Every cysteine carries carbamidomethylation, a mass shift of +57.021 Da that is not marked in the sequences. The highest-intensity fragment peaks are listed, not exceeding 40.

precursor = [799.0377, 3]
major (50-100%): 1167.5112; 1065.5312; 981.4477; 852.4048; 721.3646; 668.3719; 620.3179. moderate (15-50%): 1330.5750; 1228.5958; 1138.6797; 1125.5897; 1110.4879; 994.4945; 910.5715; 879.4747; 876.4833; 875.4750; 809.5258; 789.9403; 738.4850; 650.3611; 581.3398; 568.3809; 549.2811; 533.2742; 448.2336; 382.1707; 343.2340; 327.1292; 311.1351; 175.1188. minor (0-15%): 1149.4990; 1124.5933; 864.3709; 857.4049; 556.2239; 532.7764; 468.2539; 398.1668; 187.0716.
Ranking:
1) RPDVISPGGN[+0.9840]AYGEEMTATCLR (confident)
Modifications: deamidation on N10; Chemical formula: C99H159N29O36S2; Calculated mass: 2394.0944 Da; Mass error: -1.3 ppm; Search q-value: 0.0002; Measured neutral mass: 2394.091 Da
Labelled peaks: 175.1188 is y1, 187.0716 is N[+0.9840]A internal, 327.1292 is PGGN[+0.9840] internal, 398.1668 is PGGN[+0.9840]A internal, 448.2336 is y3, 468.2539 is b4, 533.2742 is b11++, 549.2811 is y4, 581.3398 is b5, 620.3179 is y5, 650.3611 is b6-H2O, 668.3719 is b6, 721.3646 is y6, 852.4048 is y7, 864.3709 is y16++, 879.4747 is b9, 981.4477 is y8, 994.4945 is b10, 1065.5312 is b11, 1110.4879 is y9, 1149.4990 is y10-H2O, 1167.5112 is y10, 1228.5958 is b12, 1330.5750 is y11

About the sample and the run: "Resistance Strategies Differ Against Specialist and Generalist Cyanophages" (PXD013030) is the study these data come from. Sample conditions: organism: Synechococcus; treatment: uninfected. Protease for the digest: trypsin. Mass spectrometer: Q Exactive. Fragmentation method: HCD.